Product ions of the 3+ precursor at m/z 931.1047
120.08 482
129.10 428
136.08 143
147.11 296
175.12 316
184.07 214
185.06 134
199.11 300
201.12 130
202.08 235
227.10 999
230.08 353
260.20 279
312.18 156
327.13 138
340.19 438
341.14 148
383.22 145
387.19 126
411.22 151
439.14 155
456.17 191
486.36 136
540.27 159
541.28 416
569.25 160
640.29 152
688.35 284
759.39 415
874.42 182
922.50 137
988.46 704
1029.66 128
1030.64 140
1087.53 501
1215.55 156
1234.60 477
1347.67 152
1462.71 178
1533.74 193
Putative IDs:
1. NDPELAESMASLADLFVNDAFGTAHR [99%]
PTMs: none
Calculated monoisotopic mass: 2790.2919 Da
Precursor error: +0.1 ppm
Backbone bonds with an ion: 18 of 25
Order not fixed by the main ion series: N1-D2, E7-L12, G22-T23
Fragment ions: {"y1 +R": 175.12, "y2 +H": 312.18, "y3 +A": 383.22, "y5 +GT": 541.28, "y6 +F": 688.35, "y7 +A": 759.39, "y8 +D": 874.42, "y9 +N": 988.46, "y10 +V": 1087.53, "y11 +F": 1234.60, "y12 +L": 1347.67, "y13 +D": 1462.71, "y14 +A": 1533.74, "b2 +ND": 230.08, "b3 +P": 327.13, "b4 +E": 456.17, "b5 +L": 569.25, "b6 +A": 640.29, "b4-NH3": 439.14, "a2": 202.08, "PE-CO internal": 199.11, "SL internal": 201.12, "PE internal": 227.10, "PEL internal": 340.19, "SLAD internal": 387.19, "PELA internal": 411.22, "PELAE internal": 540.27, "Imm-F": 120.08}

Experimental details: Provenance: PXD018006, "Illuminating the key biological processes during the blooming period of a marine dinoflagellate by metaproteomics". Material from Prorocentrum donghaiense was analysed. Metaproteomic comparison of field-collected cells of the bloom-forming marine dinoflagellate Prorocentrum donghaiense at non-bloom, mid-bloom and late-bloom stages, asking how high biomass growth is sustained under low CO2 and inorganic nutrients. The deposited runs appear to be high-pH fractions of peptide samples. Conditions of this sample: material: cells (field phytoplankton); setting: coastal sea, dinoflagellate bloom area; extract: tryptic peptides, high-pH reversed-phase fraction. The peptides come from proteins digested with trypsin. Acquired on Q Exactive HF with HCD.